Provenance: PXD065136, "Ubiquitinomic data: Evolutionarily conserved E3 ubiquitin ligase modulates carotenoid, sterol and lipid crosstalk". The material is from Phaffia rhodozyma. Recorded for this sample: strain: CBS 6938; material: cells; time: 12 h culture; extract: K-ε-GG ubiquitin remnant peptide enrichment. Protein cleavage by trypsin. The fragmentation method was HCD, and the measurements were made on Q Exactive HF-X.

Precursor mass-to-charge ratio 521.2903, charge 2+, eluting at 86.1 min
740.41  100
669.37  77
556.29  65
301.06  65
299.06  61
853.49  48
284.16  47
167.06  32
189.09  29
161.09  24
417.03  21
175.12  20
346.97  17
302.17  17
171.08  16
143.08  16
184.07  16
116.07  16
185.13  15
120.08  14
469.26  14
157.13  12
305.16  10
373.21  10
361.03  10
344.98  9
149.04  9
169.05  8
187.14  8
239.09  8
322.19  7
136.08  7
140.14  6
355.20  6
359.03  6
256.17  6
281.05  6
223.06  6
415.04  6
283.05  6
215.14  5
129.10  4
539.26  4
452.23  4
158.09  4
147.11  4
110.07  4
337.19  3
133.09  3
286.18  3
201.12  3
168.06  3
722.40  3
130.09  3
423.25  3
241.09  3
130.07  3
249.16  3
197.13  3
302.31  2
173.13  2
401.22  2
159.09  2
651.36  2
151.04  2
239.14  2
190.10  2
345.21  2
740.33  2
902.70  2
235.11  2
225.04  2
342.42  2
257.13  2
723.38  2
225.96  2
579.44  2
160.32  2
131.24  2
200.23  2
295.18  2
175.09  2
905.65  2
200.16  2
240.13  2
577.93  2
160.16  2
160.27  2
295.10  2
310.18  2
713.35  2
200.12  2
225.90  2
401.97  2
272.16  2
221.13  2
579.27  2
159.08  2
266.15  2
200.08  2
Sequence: STLALSFFR, 0.99
Modifications: none | Formula: C49H76N12O13 | Monoisotopic mass: 1040.5655 Da | Explained intensity: 57% | Cleavages seen: 7 of 8 | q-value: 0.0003 | Order not fixed by the main ion series: S1-T2
Fragment annotation:
| m/z | ion |
|---|---|
| 175.12 | y_1 |
| 322.19 | y_2 |
| 469.26 | y_3 |
| 556.29 | y_4 |
| 669.37 | y_5 |
| 740.41 | y_6 |
| 853.49 | y_7 |
| 189.09 | b_2 |
| 302.17 | b_3 |
| 373.21 | b_4 |
| 158.09 | y_1-NH3 |
| 305.16 | y_2-NH3 |
| 452.23 | y_3-NH3 |
| 539.26 | y_4-NH3 |
| 651.36 | y_5-H2O |
| 722.40 | y_6-H2O |
| 723.38 | y_6-NH3 |
| 171.08 | b_2-H2O |
| 284.16 | b_3-H2O |
| 355.20 | b_4-H2O |
| 161.09 | a_2 |
| 345.21 | a_4 |
| 157.13 | int LA-CO |
| 173.13 | int LS-CO |
| 185.13 | int LA |
| 187.14 | int TL-CO |
| 197.13 | int TL-H2O |
| 201.12 | int LS |
| 215.14 | int TL |
| 235.11 | int SF |
| 272.16 | int ALS |
| 286.18 | int TLA |
| 120.08 | Imm-F |